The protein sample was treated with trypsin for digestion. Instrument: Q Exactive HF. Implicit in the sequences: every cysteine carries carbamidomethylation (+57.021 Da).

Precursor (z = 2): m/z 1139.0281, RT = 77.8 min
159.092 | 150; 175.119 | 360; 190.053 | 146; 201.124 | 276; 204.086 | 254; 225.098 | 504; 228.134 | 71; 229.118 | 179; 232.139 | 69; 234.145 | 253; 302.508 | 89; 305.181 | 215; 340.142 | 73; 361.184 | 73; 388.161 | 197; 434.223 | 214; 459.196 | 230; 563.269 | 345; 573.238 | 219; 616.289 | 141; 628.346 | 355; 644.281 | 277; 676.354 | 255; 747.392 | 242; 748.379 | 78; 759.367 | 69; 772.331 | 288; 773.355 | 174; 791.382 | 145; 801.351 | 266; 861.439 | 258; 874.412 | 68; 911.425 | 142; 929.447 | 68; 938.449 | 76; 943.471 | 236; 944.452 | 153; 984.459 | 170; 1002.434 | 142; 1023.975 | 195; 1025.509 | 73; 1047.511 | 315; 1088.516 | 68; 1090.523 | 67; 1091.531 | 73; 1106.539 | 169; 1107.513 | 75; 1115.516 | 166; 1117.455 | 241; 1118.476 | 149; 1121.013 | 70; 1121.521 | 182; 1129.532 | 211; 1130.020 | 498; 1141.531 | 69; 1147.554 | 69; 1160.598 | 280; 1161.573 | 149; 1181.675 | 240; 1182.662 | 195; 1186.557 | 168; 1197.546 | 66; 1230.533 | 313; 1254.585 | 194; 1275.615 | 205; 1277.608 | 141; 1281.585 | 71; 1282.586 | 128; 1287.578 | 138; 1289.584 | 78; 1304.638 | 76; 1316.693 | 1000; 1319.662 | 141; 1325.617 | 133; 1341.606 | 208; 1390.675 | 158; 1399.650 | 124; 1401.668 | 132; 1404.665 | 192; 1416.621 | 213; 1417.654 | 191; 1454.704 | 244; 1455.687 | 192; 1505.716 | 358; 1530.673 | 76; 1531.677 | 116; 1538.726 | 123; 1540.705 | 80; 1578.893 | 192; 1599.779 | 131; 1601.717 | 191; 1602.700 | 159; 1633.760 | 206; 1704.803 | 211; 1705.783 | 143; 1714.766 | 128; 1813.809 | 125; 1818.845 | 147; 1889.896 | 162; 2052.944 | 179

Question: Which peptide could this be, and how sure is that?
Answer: HSYANAQTEDLWNALEEASK, probable, 95%

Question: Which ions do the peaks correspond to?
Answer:
225.098,b2
1130.020,precursor-H2O^2
1505.716,y13
563.269,y5
1047.511,y9
1230.533,b11
772.331,b7
1160.598,y10
644.281,b6
201.124,int DL-CO
801.351,b14^2
861.439,y8
676.354,y6
234.145,y2
747.392,y7
1117.455,b10
459.196,b4
573.238,b5
305.181,y3
434.223,y4
1416.621,b12
1704.803,y15
1633.760,y14
1275.615,y11
388.161,b3
1404.665,y12
1601.717,b14
2052.944,y18
229.118,int DL
1889.896,y17
159.092,imm. W
1818.845,y16
1002.434,b9
1714.766,b15
1531.677,b13 13C
1530.673,b13

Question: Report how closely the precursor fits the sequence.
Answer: Compared with the calculated m/z (1139.0246), the error amounts to +3.1 ppm.

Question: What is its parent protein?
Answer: Aminopeptidase (A0A7M7H8G4), residues 544 to 563; the same sequence is also encoded elsewhere (other genes: 1).

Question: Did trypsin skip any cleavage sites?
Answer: No.

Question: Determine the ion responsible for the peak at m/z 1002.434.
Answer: At m/z 1002.434: b9, corresponding to the first 9 residues (HSYANAQTE), charge 1+.